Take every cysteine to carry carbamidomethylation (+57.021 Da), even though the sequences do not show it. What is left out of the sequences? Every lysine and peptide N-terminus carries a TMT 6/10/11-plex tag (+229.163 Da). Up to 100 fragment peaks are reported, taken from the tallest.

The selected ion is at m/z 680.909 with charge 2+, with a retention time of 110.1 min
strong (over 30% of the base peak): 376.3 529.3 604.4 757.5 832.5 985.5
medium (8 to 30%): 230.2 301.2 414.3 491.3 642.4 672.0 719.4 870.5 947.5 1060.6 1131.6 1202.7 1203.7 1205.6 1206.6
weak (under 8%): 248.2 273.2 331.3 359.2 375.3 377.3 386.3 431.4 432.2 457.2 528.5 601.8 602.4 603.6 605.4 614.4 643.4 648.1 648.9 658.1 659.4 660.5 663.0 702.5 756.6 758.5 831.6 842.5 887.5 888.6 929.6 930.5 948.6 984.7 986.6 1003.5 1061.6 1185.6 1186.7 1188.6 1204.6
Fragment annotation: {"a1": 273.2, "b1": 301.2, "y1-17": 359.2, "y1": 376.3, "y1 M+1": 377.3, "a2": 386.3, "b2": 414.3, "y2": 491.3, "b3": 529.3, "y3": 604.4, "y3 M+1": 605.4, "b4": 642.4, "b4 M+1": 643.4, "precursor-18^2": 672.0, "y4": 719.4, "b5": 757.5, "b5 M+1": 758.5, "y5": 832.5, "b6": 870.5, "y6": 947.5, "y6 M+1": 948.6, "b7": 985.5, "b7 M+1": 986.6, "y7": 1060.6, "y7 M+1": 1061.6}
First choice: ALDIDLDK
Confidence: 98%
Lower-ranked matches: n/a
Formula: C55[13C]8H107N11[15N]2O19
Cleavages seen: 7 of 7
Protein's organism: Homo sapiens
Order not fixed by the main ion series: none

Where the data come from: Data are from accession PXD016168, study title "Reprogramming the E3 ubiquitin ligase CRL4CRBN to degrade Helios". The biological material was derived from Homo sapiens. Sample conditions: run type: fraction series; strain: Jurkat; material: cells; health: T-cell acute lymphoblastic leukemia cell line; time: 4 hours; tmt channels: vehicle (DMSO) x3, ALV1 1 µM, ALV2 1 µM; fraction: 2. The proteins underwent trypsin digestion. For these measurements the instrument was Orbitrap Fusion Lumos and fragmentation was done by CID. Expect fragment mass errors of up to 0.5 m/z.